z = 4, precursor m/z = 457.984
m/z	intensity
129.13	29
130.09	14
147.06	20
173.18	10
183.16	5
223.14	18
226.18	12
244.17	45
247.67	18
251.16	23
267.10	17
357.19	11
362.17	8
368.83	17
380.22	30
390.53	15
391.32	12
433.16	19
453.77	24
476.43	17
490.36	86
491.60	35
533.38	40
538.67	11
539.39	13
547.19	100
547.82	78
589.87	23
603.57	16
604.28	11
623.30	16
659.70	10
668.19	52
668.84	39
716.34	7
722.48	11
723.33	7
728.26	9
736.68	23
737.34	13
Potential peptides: {"RRYMEENNLEHIPK": 0.99}
Elemental formula: C78H125N25O24S
Monoisotopic mass: 1827.9050 Da
Explained intensity: 45%
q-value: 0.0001
Measured neutral mass: 1827.907 Da
Ions assigned:
129.13	29	a1 or y1-H2O
130.09	14	unknown
147.06	20	y1
173.18	10	unknown
183.16	5	unknown
223.14	18	unknown
226.18	12	y2-H2O
244.17	45	y2
247.67	18	unknown
251.16	23	unknown
267.10	17	unknown
357.19	11	y3
362.17	8	unknown
368.83	17	b5(2+) or y6(2+)
380.22	30	unknown
390.53	15	unknown
391.32	12	unknown
433.16	19	unknown
453.77	24	p-H2O(4+)
476.43	17	b3
490.36	86	b7(2+)
491.60	35	unknown
533.38	40	unknown
538.67	11	unknown
539.39	13	unknown
547.19	100	b8(2+) or y9(2+)
547.82	78	unknown
589.87	23	unknown
603.57	16	unknown
604.28	11	b9(2+)
623.30	16	y5
659.70	10	unknown
668.19	52	b10(2+)
668.84	39	unknown
716.34	7	unknown
722.48	11	unknown
723.33	7	unknown
728.26	9	unknown
736.68	23	unknown
737.34	13	unknown

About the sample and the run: Material from Mus musculus was analysed. Experimental condition: strain: Swiss; material: brain synaptic membrane fraction; time: postnatal day 15; extract: co-immunoprecipitation, on-bead tryptic digest. Proteolytic enzyme: trypsin. Spectra were acquired by HCD fragmentation; the instrument was Orbitrap Fusion. MS2 resolution: low (0.5 m/z tolerance).